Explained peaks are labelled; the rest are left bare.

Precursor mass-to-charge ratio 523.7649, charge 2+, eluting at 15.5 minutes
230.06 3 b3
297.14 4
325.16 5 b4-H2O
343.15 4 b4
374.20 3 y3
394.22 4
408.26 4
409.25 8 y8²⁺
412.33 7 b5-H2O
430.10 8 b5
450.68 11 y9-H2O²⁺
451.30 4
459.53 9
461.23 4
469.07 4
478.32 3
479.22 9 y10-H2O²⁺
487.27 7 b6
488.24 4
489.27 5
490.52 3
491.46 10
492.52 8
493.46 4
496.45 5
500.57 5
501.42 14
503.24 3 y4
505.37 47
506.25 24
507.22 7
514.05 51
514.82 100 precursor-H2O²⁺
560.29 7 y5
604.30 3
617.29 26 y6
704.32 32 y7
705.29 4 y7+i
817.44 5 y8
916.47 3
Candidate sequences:
* AGTLSGGEAQR	99%
Molecular formula: C41H71N15O17 | Error: +0.0 ppm | Bond coverage: 6 of 10 | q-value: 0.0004 | Protein: UvrABC system protein A (uvrA, Q180Q9) | Position in protein: 486-496 | Organism: Clostridioides difficile | Measured neutral mass: 1045.515 Da | Order not shown by the fragments: A1-T3, A9-R11

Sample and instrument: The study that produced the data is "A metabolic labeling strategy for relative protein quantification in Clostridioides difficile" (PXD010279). The sample comes from Clostridioides difficile 630. Cytosolic protein from sonicated cells, 14N sample mixed 1:1 with 15N heavy standard, SDS-PAGE with 10 gel slices, in-gel trypsin digestion, iRT peptides; nanoLC C18 80 min gradient, LTQ Orbitrap Velos Pro, top-20 DDA. Conditions of this sample: strain: 630Δerm; material: cells; extract: cytosolic protein fraction; medium: brain heart infusion (BHI) complex medium; time: early stationary phase; internal standard: 15N-labelled cells grown on 15N-CDCM. Digestion was done with trypsin. Measured on LTQ Orbitrap Velos (CID). Fragment masses are of low resolution, good to about 0.5 m/z.